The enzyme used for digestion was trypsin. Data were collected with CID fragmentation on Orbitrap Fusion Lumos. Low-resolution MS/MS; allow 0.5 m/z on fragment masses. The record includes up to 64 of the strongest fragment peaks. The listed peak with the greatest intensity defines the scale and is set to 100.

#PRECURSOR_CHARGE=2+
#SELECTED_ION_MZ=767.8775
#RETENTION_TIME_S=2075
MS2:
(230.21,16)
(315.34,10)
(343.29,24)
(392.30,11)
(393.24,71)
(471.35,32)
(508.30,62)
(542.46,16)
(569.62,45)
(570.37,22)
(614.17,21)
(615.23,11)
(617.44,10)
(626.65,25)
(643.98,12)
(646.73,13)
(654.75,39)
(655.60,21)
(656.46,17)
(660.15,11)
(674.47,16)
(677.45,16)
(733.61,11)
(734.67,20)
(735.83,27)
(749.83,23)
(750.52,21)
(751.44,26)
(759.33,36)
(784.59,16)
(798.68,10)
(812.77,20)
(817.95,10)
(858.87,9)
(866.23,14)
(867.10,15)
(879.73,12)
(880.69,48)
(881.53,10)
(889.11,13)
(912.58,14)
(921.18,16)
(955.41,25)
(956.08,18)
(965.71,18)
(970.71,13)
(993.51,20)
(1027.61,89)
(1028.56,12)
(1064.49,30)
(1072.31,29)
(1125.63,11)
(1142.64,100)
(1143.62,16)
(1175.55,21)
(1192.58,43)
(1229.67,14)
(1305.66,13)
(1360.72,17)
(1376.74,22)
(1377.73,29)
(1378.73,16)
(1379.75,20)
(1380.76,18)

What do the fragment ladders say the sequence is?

The precursor ion at m/z 767.8775 carries charge 2+, so its neutral mass is 1533.740 Da.

y-ion ladder, read starting at the C-terminus, from H2O plus a proton (19.018):
y(n) 393.24: +374.22 = a gap, not read here
y(n) 508.30: +115.06 = D
y(n) 751.44: +243.14 = a gap consistent with D + Q, or E + N, or G + W, or R + S
y(n) 993.51: +242.07 = a gap consistent with E + L/I, or N + Q
y(n) 1064.49: +70.98 = A
y(n) 1192.58: +128.09 = Q
Beyond the last y ion, up to the whole peptide (MH+): 342.17 = L/I with the terminal +229.16

Series: b; read from: N-terminus; start: a proton (1.007):
b1 343.29: +342.28 = L/I with the terminal +229.16
b2 471.35: +128.06 = Q
b3 542.46: +71.11 = A
b4 656.46: +114.00 = N
b5 784.59: +128.13 = Q
b6 912.58: +127.99 = Q
b7 1027.61: +115.03 = D
b8 1142.64: +115.03 = D
b9 1229.67: +87.03 = S
b10 1360.72: +131.05 = M
The last b ion falls 156.02 short of MH+ minus water, which corresponds to R

Peptide matched to the spectrum: [+229.1629]-IQANQQDDSMR, computed mass 1533.741 Da. The ladders do not distinguish L from I.

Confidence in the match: 0.99
Explained peaks: 315.34 = a1, 343.29 = b1, 393.24 = y3, 471.35 = b2, 508.30 = y4, 542.46 = b3, 656.46 = b4, 751.44 = y6, 759.33 = precursor-H2O²⁺, 784.59 = b5, 912.58 = b6, 993.51 = y8, 1027.61 = b7, 1028.56 = b7 iso1, 1064.49 = y9, 1125.63 = b8-NH3, 1142.64 = b8, 1143.62 = b8 iso1, 1175.55 = y10-NH3, 1192.58 = y10, 1229.67 = b9, 1360.72 = b10